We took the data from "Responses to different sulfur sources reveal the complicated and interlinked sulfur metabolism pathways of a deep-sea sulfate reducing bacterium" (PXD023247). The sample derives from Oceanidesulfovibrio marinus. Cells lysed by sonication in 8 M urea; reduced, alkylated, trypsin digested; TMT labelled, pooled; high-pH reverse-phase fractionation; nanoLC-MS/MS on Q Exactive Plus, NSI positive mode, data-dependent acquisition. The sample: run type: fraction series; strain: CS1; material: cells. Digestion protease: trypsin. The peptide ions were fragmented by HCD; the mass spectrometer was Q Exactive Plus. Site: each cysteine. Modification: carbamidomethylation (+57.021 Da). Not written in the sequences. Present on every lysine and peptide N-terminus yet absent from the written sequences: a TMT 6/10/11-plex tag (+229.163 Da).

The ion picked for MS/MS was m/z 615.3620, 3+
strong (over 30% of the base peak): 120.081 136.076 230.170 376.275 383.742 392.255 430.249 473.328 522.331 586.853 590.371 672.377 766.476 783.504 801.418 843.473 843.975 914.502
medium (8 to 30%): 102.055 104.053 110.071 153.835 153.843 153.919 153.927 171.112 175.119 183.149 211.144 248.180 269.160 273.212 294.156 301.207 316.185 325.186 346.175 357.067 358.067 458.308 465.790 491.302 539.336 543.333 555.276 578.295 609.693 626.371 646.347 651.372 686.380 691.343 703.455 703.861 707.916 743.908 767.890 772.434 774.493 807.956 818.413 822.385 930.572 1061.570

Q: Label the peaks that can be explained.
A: 376.275 = y1 +K, 473.328 = y2 +P, 783.504 = y5 +PGR, 392.255 = y5^2+, 930.572 = y6 +F, 465.790 = y6^2+, 522.331 = y7^2+ +L, 586.853 = y8^2+ +E, 651.372 = y9^2+ +E, 707.916 = y10^2+ +I, 772.434 = y11^2+ +E, 301.207 = b1 +A, 430.249 = b2 +E, 543.333 = b3 +I, 672.377 = b4 +E, 801.418 = b5 +E, 914.502 = b6 +L, 1061.570 = b7 +F, 686.380 = b10^2+ +PGR, 766.476 = y5-NH3, 383.742 = y5-NH3^2+, 273.212 = a1, 102.055 = imm. E, 120.081 = imm. F, 230.170 = intact tag

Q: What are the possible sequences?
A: AEIEELFPGRPK (0.99)

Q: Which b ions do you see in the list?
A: b1, b2, b3, b4, b5, b6, b7 and b10.